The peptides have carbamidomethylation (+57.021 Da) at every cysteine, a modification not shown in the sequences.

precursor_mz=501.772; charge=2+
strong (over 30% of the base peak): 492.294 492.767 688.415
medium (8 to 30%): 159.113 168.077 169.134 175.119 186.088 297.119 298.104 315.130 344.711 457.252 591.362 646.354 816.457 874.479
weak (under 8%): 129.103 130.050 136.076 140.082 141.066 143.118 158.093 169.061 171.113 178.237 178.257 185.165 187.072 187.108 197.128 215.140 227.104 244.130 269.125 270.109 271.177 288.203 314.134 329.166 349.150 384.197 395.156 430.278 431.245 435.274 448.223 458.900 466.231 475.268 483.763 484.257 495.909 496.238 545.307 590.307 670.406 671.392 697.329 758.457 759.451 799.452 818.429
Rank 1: QGEPVGFLR, very strong, 99%
PTMs: none
Molecular formula: C45H71N13O13
Calculated monoisotopic mass: 1001.5294 Da
Share of listed intensity explained: 72%
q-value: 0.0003
Neutral mass: 1001.529 Da
Stretches of unproven order: none
Ion assignments: {"a2": 158.093, "b2-H2O": 168.077, "b2-NH3": 169.061, "PV-CO internal": 169.134, "y1": 175.119, "b2": 186.088, "GE internal": 187.072, "PV internal": 197.128, "EP internal": 227.104, "y2-NH3": 271.177, "y2": 288.203, "b3-H2O": 297.119, "b3-NH3": 298.104, "b3": 315.130, "y6^2+": 344.711, "b4-NH3": 395.156, "y3": 435.274, "y4-NH3": 475.268, "y4": 492.294, "parent-H2O^2+": 492.767, "y5": 591.362, "y6-NH3": 671.392, "y6": 688.415, "b7-H2O": 697.329, "y7-H2O": 799.452, "y8": 874.479}

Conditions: Derived from Moorella thermoacetica ATCC 39073. Experimental condition: strain: ATCC 39073. Proteins were proteolysed with trypsin. Acquisition details: instrument Orbitrap Fusion Lumos, fragmentation HCD.